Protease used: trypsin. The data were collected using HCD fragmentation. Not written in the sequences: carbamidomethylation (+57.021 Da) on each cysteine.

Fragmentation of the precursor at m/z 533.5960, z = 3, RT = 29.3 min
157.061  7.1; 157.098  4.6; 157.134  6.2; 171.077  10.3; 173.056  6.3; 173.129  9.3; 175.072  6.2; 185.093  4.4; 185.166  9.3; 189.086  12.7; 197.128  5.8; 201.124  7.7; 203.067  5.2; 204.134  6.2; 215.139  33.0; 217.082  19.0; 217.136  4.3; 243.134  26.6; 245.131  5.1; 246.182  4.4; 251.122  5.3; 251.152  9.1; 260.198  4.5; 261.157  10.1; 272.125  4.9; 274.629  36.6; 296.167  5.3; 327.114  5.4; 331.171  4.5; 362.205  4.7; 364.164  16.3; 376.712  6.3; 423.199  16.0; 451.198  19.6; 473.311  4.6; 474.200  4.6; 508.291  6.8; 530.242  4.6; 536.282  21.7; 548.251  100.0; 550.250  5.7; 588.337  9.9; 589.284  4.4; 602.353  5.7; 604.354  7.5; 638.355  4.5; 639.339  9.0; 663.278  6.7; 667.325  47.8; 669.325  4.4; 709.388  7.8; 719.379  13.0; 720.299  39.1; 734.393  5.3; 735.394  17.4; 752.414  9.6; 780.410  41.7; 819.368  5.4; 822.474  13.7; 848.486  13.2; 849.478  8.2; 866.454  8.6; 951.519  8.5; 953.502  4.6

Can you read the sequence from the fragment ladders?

The neutral mass is 1597.766 Da for the 3+ precursor at m/z 533.5960.

y ladder (C-terminus first), start = water + proton (19.018):
y2 204.134: +185.116 = a mass that would fit G + K
y3 364.164: +160.030 = C(+57.02)
y4 451.198: +87.034 = S
y5 548.251: +97.053 = P
y6 663.278: +115.027 = D
y7 720.299: +57.021 = G
y8 819.368: +99.069 = V
From the last y ion to the whole peptide (MH+): 779.41 = a gap of unknown composition

b ladder from the N-terminus, baseline proton = 1.007:
b2 173.056: +172.049 = a mass that would fit D + G
b4 423.199: +250.143 = a mass that would fit H + L/I
b5 536.282: +113.083 = L/I
b6 667.325: +131.043 = M
b7 780.410: +113.085 = L/I

Partial sequence: [172.049 Da][250.143 Da]LMLVGDPSC[185.116 Da]. Any L could be I.

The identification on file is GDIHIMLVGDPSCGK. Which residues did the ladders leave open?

GD accounts for the 172.049 gap (calc. 172.048).
IH accounts for the 250.143 gap (calc. 250.143).
GK accounts for the 185.116 gap (calc. 185.116).
The peptide's calculated mass is 1597.759 Da.

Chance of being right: 0.99
Fragment annotation:
m/z 548.25: y5
m/z 667.33: b6
m/z 780.41: b7
m/z 720.30: y7
m/z 274.63: y5²⁺
m/z 536.28: b5
m/z 451.20: y4
m/z 364.16: y3
m/z 423.20: b4
m/z 752.41: a7
m/z 251.15: int(IH)
m/z 508.29: a5
m/z 663.28: y6
m/z 173.06: b2
m/z 204.13: y2
m/z 819.37: y8
m/z 245.13: int(IM)
m/z 272.13: int(VGD)
m/z 530.24: y5-H2O
m/z 157.10: int(VG)
m/z 185.09: int(PS)
m/z 217.14: int(IM-CO)
Probable co-eluting peptide: IELAYLTNK (2+), giving b2 243.13, y2 261.16, y3 362.21, y5 638.36, y6 709.39, y7 822.47, y8 951.52